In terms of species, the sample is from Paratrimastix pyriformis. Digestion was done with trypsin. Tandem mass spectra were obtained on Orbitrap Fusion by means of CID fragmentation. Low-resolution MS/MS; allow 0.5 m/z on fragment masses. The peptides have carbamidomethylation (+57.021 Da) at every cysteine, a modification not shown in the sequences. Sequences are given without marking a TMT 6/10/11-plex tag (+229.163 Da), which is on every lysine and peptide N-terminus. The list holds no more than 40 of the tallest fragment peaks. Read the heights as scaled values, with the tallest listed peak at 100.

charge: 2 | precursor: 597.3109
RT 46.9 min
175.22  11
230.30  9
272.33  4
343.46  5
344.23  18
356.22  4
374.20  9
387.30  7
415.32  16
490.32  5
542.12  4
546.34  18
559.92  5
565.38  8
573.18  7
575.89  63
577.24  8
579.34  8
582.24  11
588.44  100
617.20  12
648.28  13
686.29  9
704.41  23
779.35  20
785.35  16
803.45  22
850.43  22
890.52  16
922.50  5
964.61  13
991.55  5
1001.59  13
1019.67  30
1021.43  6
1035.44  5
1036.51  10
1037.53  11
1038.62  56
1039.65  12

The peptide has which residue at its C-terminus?
Arginine [R].

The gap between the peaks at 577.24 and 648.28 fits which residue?
The residue matching the gap of 71.04 is alanine (A), residue mass 71.04.

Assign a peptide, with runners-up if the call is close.
NAMASVSER
Confidence in the match: high, 99%

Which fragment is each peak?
[(175.22, "y1+"), (344.23, "b1+"), (374.20, "y3-NH3+"), (387.30, "a2+"), (415.32, "b2+"), (490.32, "y4+"), (546.34, "b3+"), (577.24, "y5+"), (588.44, "precursor-H2O++"), (648.28, "y6+"), (686.29, "b5-H2O+"), (704.41, "b5+"), (779.35, "y7+"), (803.45, "b6+"), (850.43, "y8+"), (890.52, "b7+"), (991.55, "a8+"), (1001.59, "b8-H2O+"), (1019.67, "b8+")]

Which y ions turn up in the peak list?
y1, y4, y5, y6, y7 and y8.

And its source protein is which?
Proteasome subunit beta (PAPYR_9917, A0ABQ8U765), residues 190 to 198.

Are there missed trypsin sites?
None present.